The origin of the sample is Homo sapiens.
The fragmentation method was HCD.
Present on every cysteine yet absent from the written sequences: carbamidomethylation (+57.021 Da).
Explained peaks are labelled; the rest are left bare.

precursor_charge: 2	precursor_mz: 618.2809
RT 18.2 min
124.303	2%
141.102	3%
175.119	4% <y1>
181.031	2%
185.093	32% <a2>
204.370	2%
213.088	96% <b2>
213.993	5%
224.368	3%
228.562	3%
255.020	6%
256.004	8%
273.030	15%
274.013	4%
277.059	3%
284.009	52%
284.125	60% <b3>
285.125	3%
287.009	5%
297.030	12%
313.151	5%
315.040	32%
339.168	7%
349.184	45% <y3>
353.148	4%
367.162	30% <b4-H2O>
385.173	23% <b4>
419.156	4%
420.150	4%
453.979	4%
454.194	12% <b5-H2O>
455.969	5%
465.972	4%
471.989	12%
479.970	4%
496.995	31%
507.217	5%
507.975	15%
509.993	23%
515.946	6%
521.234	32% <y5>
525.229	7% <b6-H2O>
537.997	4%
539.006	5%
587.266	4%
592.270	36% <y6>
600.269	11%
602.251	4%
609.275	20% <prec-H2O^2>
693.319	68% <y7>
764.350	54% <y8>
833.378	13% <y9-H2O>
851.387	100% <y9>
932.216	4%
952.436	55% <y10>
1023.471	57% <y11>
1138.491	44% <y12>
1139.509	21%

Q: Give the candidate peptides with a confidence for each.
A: PDATSATAGDSSR
Estimated confidence: 99%

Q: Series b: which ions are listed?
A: b2, b3 and b4.

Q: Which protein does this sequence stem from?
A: Protein FAM43A (FAM43A, Q8N2R8), residues 398 to 410.

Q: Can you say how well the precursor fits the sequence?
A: The m/z should be 618.2786 in theory, so the error is +3.8 ppm.

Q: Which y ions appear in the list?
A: y1, y3, y5, y6, y7, y8, y9, y10, y11 and y12.